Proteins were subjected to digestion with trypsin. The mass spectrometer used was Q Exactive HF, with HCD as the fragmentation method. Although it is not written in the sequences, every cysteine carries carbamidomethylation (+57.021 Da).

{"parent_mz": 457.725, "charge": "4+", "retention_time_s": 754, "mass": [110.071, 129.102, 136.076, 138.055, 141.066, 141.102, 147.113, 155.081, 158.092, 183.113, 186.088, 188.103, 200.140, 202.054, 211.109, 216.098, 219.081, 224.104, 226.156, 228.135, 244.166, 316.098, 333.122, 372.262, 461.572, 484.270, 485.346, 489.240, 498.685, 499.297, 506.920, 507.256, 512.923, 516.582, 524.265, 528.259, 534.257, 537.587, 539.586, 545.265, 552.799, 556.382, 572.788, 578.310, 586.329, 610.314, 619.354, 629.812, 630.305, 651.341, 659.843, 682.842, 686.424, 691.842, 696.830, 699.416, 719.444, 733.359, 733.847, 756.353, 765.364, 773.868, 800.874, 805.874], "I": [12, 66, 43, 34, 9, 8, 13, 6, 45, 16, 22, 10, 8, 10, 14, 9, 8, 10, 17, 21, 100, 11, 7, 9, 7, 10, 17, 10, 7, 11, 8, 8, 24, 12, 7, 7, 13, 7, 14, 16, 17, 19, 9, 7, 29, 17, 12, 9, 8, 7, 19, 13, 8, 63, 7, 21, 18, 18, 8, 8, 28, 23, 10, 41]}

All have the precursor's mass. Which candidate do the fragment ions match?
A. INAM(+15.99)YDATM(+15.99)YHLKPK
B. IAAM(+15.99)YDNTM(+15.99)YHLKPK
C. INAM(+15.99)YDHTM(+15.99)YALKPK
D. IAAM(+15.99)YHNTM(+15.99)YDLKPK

C fits best. Totals of matched b and y ions: 12 for A, 4 for B, 15 for C and 4 for D.

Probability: 99%
What each peak is: {"244.166": "y2", "129.102": "y1-H2O", "691.842": "y11++", "158.092": "NA-CO internal", "136.076": "immonium Y", "765.364": "y12++", "186.088": "NA internal", "228.135": "b2", "659.843": "y11-CH4SO++", "556.382": "y5", "719.444": "y6", "733.359": "y12-CH4SO++", "552.799": "y9++", "226.156": "y2-H2O", "485.346": "y4", "610.314": "y10++", "211.109": "b2-NH3", "147.113": "y1", "682.842": "y11-H2O++", "534.257": "y13+++", "110.071": "immonium H", "484.270": "y8++", "800.874": "y13++", "372.262": "y3", "756.353": "y12-H2O++", "219.081": "AM(+15.99) internal", "200.140": "a2", "578.310": "y10-CH4SO++", "333.122": "NAM(+15.99) internal", "461.572": "y11+++"}